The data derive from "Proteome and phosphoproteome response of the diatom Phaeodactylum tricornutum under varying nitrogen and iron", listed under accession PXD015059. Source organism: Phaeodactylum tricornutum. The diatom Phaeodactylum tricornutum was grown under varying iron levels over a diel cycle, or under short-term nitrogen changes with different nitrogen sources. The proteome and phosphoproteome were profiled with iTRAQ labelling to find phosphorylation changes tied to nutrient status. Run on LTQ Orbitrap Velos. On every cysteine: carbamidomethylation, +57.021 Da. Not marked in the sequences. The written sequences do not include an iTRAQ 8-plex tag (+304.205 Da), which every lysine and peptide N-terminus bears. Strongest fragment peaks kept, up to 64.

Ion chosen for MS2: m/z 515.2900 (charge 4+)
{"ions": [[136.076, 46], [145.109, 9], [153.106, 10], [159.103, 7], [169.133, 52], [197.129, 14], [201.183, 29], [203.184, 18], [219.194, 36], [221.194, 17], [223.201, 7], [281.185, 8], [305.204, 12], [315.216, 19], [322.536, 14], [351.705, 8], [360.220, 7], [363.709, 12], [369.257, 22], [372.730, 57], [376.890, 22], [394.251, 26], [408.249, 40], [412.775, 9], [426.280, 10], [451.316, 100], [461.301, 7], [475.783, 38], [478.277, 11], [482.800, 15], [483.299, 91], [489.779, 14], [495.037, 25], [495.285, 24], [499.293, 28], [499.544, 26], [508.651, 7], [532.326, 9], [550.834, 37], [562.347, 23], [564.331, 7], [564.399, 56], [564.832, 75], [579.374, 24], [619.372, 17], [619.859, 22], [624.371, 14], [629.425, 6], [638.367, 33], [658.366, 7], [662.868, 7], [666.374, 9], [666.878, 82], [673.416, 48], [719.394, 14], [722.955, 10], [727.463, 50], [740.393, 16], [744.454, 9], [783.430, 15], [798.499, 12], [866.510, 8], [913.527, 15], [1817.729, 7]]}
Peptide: KNNYFGM(+15.99)QK [very strong, 99%]
Modifications: oxidation on M7
Elemental formula: C71[13C]21H148N23[15N]3O24S
Monoisotopic mass: 2057.1496 Da
Precursor error: -9.1 ppm
Order taken from the database: none
Labelled peaks: y1 = 451.316 | y2 = 579.374 | y3²⁺ = 363.709 | y4 = 783.430 | b1²⁺ = 369.257 | b2²⁺ = 426.280 | b3²⁺ = 483.299 | b4²⁺ = 564.832 | b5²⁺ = 638.367 | b6²⁺ = 666.878 | b7²⁺ = 740.393 | y2-NH3 = 562.347 | y5-CH4SO = 866.510 | b6-NH3²⁺ = 658.366 | parent-CH4SO⁴⁺ = 499.293 | immonium Y = 136.076 | parent-CH4SO⁴⁺ M+1 = 499.544